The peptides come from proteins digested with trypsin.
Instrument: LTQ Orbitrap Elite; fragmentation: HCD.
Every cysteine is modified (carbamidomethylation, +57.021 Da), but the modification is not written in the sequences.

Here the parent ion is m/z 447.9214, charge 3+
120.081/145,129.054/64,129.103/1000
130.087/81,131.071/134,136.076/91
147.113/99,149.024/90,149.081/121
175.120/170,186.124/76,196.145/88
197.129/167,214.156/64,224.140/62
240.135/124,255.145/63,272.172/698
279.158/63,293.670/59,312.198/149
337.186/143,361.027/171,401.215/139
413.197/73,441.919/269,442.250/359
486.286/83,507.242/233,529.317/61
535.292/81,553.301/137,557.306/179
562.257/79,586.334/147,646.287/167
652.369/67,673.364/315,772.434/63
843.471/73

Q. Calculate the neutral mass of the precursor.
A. Evaluating 3 × (m/z − 1.00728) gives 1340.742 Da.

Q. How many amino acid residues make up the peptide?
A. It contains 12 residues.

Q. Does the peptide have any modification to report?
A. None to report.

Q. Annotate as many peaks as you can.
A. 175.120 = y_1 +R; 272.172 = y_2 +P; 401.215 = y_3 +E; 529.317 = y_4 +K; 586.334 = y_5 +G; 293.670 = y_5++; 673.364 = y_6 +S; 337.186 = y_6++; 772.434 = y_7 +V; 843.471 = y_8 +A; 486.286 = y_9++ +K; 255.145 = y_2-NH3; 224.140 = b_2-H2O; 553.301 = b_5-NH3; 652.369 = b_6-NH3; 214.156 = a_2; 441.919 = prec-H2O+++; 442.250 = prec-NH3+++; 186.124 = int(GK)

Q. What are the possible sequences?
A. {"QLEKAVSGKEPR": "99%"}

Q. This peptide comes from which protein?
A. 26S proteasome non-ATPase regulatory subunit 3 (Psmd3, P14685), residues 77 to 88.

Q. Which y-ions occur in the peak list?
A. y1, y2, y3, y4, y5, y6, y7, y8 and y9.

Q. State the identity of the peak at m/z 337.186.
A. That peak, m/z 337.186, is y_6++: the last 6 residues (SGKEPR), charge 2+.